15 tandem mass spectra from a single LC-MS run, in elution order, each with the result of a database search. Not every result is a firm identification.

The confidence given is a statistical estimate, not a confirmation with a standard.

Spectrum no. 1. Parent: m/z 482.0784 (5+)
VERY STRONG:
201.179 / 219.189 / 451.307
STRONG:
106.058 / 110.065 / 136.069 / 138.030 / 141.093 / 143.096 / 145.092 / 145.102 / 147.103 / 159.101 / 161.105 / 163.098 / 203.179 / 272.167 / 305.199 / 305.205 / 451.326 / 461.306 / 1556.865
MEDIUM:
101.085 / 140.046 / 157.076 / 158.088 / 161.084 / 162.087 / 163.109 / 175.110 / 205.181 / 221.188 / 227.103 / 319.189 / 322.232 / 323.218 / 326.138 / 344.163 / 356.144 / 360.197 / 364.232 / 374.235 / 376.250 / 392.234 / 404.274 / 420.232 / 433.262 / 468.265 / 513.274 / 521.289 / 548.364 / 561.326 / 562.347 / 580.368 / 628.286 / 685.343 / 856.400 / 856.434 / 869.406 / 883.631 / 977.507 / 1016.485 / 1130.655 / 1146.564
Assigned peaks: none made
Assignment: none found
Neutral mass: 2405.356 Da

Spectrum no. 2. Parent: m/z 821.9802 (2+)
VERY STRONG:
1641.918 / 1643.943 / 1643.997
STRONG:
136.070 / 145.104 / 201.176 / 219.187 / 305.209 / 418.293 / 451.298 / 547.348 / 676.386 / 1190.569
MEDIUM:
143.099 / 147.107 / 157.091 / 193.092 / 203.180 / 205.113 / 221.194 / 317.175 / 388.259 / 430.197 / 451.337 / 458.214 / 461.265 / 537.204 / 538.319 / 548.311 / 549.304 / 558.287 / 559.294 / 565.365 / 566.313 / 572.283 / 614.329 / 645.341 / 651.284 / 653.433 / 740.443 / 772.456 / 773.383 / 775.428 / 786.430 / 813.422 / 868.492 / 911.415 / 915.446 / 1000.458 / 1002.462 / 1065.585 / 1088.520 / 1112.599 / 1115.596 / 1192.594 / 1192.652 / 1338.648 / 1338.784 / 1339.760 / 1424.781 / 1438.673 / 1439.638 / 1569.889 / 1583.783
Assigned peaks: y4+ = 740.443; y5+ +Q = 868.492; b1+ +(+304.21)-I = 418.293; b2+ +E = 547.348; b3+ +E = 676.386; b8+ = 1192.652
Assignment: (+304.21)-IEEVQSTTK(+304.21)
Estimated confidence: likely, 75%
Competing matches: another sequence or form (unlikely, 25%)
Neutral mass: 1641.946 Da

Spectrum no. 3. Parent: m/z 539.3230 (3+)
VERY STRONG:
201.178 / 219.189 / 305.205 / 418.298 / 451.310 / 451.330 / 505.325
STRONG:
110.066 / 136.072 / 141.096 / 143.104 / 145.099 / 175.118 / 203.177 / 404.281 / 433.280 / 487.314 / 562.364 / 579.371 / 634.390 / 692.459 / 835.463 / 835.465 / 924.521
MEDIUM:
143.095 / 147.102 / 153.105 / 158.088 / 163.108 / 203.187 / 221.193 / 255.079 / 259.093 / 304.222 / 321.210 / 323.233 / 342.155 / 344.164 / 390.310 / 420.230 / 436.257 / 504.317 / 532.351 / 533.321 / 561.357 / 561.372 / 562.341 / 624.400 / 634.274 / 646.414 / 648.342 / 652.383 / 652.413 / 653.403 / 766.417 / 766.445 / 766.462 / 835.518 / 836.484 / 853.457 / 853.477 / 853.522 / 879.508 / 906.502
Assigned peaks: y1+ +K(+304.21) = 451.310; y2+ +Q = 579.371; y3+ +L = 692.459; b1+ +(+304.21)-I = 418.298; b2+ +S = 505.325; b4+ +FN = 766.445; b5+ +S = 853.477; b6+ +A = 924.521; y2-NH3+ = 562.341; b2-H2O+ = 487.314; b3-H2O+ = 634.390; b5-H2O+ = 835.463; b6-H2O+ = 906.502; a3+ = 624.400; precursor-H2O+++ = 533.321
Assignment: (+304.21)-ISFNSALQK(+304.21)
Estimated confidence: probable, 95%
Elemental formula: C59[13C]14H122N18[15N]2O20
Precursor error: -5.1 ppm
Neutral mass: 1614.947 Da

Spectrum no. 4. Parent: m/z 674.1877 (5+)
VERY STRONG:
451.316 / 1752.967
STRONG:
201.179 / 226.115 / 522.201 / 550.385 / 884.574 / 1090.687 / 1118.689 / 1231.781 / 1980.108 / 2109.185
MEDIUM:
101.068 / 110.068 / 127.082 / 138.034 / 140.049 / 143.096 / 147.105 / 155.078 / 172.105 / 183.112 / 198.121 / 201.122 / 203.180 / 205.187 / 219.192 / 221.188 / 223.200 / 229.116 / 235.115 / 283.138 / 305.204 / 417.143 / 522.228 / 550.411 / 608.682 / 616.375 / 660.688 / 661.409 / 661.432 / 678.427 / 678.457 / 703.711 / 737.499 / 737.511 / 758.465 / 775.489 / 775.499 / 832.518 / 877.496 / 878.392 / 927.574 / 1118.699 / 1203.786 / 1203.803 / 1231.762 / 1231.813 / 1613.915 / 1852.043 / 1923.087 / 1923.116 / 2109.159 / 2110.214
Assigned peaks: none made
Assignment: unidentified
Neutral mass: 3365.902 Da

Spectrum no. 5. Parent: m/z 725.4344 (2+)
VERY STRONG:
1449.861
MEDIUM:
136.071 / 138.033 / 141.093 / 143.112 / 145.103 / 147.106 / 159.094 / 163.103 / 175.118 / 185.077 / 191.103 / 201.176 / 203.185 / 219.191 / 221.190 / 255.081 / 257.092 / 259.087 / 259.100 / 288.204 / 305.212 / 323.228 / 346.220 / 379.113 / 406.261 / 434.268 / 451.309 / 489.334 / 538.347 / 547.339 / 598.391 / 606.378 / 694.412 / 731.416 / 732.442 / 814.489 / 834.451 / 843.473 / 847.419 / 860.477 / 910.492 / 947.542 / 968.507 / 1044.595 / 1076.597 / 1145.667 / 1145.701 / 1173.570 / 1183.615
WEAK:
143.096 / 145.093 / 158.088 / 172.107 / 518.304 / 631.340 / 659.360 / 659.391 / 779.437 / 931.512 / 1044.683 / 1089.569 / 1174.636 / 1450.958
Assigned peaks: y1+ +R = 175.118; y2+ +I = 288.204; y6+ = 731.416; y8+ +SI = 931.512; y9+ +L = 1044.595; b1+ +(+304.21)-T = 406.261; b3+ +LS = 606.378; precursor+ = 1449.861; cleaved tag = 305.212
Assignment: (+304.21)-TLSILSNEIR
Estimated confidence: likely, 80%
Competing matches: another sequence or form (unlikely, 20%)
Neutral mass: 1448.854 Da

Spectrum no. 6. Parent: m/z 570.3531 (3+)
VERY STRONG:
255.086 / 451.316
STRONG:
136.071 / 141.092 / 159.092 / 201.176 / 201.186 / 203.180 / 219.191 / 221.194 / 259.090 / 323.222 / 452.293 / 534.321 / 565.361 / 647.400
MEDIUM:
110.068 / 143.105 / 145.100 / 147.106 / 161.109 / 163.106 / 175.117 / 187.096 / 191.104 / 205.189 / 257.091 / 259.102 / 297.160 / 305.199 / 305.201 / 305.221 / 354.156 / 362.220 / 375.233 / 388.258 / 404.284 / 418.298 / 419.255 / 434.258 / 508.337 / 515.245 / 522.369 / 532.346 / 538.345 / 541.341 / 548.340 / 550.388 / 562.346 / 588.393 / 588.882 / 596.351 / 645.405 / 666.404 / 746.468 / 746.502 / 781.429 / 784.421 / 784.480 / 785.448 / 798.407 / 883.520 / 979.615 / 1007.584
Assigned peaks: y1+ +K(+304.21) = 451.316; y2+ +N = 565.361; b2+ +(+304.21)-TQ = 534.321; b3+ +L = 647.400; b4+ +V = 746.468
Assignment: (+304.21)-TQLVVDALNK(+304.21)
Estimated confidence: possible, 60%
Competing matches: another sequence or form (possible, 40%)
Neutral mass: 1708.037 Da

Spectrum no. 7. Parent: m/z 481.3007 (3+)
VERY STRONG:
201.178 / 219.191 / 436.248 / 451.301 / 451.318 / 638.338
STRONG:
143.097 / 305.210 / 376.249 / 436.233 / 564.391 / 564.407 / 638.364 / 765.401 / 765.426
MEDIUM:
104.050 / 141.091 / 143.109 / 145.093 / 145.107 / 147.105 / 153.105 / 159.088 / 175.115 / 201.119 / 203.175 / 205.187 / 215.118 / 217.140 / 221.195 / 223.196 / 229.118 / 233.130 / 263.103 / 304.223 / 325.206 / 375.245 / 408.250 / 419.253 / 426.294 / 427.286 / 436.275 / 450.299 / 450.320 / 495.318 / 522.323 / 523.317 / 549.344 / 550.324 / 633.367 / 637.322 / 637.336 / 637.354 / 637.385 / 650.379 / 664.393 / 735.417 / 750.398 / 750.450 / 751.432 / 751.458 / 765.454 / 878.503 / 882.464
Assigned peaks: y1+ +K(+304.21) = 451.318; y2+ +L = 564.407; b1+ +(+304.21)-M = 436.248; b2+ +L = 549.344; b3+ +T = 650.379; b4+ +D = 765.401; b5+ +I = 878.503; y6-NH3++ = 495.318; imm. M = 104.050; cleaved tag = 305.210
Assignment: (+304.21)-MLTDILK(+304.21)
Estimated confidence: probable, 85%
Competing matches: another sequence or form (unlikely, 15%)
Elemental formula: C51[13C]14H116N14[15N]2O17S
Precursor error: -2.3 ppm
Neutral mass: 1440.880 Da

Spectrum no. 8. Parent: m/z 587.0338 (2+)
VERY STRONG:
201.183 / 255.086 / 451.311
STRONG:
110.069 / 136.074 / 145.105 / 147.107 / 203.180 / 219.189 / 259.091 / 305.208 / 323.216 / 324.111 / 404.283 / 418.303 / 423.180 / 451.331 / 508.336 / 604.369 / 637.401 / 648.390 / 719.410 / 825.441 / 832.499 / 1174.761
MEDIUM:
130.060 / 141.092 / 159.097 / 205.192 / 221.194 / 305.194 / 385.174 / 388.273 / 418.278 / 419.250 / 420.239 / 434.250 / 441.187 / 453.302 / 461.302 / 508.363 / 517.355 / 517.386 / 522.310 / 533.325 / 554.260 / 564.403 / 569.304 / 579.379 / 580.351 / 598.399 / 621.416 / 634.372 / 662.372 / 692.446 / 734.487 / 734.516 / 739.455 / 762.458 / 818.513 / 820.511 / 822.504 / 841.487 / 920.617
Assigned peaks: none made
Assignment: unassigned
Neutral mass: 1172.053 Da

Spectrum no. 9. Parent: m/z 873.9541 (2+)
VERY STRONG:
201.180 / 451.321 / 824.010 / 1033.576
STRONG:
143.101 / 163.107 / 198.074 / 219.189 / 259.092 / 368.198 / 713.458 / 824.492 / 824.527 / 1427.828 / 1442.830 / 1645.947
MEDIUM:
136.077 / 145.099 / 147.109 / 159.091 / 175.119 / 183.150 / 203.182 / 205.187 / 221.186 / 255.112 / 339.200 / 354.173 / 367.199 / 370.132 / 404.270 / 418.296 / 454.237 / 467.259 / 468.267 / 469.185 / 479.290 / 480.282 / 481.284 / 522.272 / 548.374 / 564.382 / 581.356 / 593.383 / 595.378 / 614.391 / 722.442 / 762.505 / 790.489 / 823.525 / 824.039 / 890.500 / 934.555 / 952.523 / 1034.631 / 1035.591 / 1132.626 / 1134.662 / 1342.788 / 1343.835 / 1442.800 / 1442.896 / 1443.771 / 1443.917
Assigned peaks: none made
Assignment: no peptide assigned
Neutral mass: 1745.894 Da

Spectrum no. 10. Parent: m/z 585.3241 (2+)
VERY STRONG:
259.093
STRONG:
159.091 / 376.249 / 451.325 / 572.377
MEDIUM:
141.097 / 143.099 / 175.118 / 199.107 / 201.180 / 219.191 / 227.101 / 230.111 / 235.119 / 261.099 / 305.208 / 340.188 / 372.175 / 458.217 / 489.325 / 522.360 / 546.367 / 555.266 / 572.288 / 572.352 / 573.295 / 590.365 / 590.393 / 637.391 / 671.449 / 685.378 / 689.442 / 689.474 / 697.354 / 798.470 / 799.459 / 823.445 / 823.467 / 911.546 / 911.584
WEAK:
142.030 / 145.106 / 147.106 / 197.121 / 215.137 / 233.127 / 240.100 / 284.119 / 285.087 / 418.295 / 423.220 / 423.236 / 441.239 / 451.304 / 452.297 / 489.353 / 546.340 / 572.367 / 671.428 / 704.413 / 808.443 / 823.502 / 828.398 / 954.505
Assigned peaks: y1+ +K(+304.21) = 451.325; y4+ +VTM(+15.99) = 798.470; y5+ +L = 911.546; b2+ +(+42.01)-SE = 259.093; b3+ +L = 372.175; b5+ +VT = 572.288
Assignment: (+42.01)-SELVTM(+15.99)K(+304.21)
Estimated confidence: unlikely, 30%
Competing matches: another sequence or form (likely, 70%)
Neutral mass: 1168.634 Da

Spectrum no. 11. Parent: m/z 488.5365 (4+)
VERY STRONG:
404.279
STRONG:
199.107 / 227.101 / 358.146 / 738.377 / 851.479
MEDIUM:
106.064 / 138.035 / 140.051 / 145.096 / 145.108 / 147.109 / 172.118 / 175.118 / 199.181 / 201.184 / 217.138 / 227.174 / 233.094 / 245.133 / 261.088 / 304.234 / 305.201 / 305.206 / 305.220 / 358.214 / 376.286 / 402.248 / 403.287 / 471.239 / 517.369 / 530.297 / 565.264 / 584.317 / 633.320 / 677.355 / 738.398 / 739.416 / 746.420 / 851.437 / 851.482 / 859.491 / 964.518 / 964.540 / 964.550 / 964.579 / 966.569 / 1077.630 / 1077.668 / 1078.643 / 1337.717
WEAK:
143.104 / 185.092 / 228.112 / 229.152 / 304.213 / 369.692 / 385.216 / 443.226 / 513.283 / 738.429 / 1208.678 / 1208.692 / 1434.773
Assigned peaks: none made
Assignment: none found
Neutral mass: 1950.117 Da

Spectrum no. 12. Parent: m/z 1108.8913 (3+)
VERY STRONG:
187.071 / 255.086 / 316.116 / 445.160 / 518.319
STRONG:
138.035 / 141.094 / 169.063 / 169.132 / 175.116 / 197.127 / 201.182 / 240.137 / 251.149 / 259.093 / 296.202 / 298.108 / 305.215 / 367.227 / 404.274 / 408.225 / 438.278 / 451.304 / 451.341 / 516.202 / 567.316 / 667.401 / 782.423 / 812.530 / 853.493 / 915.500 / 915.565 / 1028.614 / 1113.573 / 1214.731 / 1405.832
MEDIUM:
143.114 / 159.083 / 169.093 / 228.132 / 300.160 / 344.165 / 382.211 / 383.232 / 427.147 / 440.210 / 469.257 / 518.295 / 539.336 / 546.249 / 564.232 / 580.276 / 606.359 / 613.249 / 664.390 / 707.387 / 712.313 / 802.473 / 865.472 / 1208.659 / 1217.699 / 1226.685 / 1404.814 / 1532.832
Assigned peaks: none made
Assignment: not identified
Neutral mass: 3323.652 Da

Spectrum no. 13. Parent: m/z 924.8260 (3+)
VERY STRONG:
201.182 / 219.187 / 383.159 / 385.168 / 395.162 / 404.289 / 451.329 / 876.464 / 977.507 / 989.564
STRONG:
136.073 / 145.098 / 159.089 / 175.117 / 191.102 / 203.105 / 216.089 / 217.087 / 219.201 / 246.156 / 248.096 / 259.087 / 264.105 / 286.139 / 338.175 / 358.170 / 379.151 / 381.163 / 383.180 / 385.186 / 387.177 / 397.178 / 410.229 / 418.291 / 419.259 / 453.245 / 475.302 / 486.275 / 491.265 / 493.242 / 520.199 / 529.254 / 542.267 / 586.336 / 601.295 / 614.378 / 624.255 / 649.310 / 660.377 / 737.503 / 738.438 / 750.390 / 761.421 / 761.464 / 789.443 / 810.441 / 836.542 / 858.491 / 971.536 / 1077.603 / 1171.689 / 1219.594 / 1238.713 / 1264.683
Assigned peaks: y1+ +R = 175.117; y6+ = 761.421; b1+ +(+304.21)-N = 419.259; b4+ +QLE = 789.443; b5+ +S = 876.464; b6+ +L = 989.564; b6-H2O+ = 971.536; imm. Y = 136.073
Assignment: (+304.21)-NQLESLLC(+57.02)M(+15.99)LSTISTPNLVYR
Estimated confidence: likely, 65%
Competing matches: another sequence or form (unlikely, 35%)
Neutral mass: 2771.456 Da

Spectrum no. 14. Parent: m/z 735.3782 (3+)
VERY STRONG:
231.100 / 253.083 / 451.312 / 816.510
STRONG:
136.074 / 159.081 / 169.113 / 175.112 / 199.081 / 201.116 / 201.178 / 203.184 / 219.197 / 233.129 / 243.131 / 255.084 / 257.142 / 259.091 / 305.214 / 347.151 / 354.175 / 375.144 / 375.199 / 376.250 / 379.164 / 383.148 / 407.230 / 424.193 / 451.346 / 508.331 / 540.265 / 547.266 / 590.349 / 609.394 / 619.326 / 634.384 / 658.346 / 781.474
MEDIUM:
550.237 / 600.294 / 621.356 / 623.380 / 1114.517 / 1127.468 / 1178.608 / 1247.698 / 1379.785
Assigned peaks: none made
Assignment: unassigned
Neutral mass: 2203.113 Da

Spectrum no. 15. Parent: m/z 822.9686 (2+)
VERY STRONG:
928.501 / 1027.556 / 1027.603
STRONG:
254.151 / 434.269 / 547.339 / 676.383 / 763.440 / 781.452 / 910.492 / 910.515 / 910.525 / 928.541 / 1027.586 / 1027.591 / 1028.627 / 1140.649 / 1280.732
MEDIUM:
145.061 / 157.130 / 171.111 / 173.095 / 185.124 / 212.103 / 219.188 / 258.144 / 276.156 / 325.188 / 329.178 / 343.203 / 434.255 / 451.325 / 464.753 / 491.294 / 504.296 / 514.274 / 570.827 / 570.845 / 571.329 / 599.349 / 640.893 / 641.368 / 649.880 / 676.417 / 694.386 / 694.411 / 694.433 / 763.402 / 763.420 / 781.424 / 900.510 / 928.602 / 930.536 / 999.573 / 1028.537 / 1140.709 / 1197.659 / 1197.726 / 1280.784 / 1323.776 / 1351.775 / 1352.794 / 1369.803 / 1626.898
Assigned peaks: y3+ +LGS = 276.156; b1+ +(+304.21)-E = 434.255; b2+ +L = 547.339; b3+ +F = 694.411; b4+ +S = 781.452; b5+ +F = 928.501; b6+ +V = 1027.586; b7+ +L = 1140.649; b8+ +G = 1197.659; y2-H2O+ = 145.061; y3-H2O+ = 258.144; y4-H2O+ = 329.178; b4-H2O+ = 763.420; b5-H2O+ = 910.492; b9-H2O+ = 1280.732; b10-H2O+ = 1351.775; a5+ = 900.510
Assignment: (+304.21)-ELFSFVLGTALGS
Estimated confidence: confident, 98%
Elemental formula: C70[13C]7H121N16[15N]O22
Precursor error: +9.1 ppm
Neutral mass: 1643.923 Da

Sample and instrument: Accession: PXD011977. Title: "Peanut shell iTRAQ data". Sampled organism(s): Arachis hypogaea. The sample: run type: fraction series; material: shell; extract: high-pH reversed-phase peptide fraction; itraq channels: mixed treatment conditions. Protein digestion was performed with trypsin. The mass spectrometer used for acquisition was TripleTOF 5600.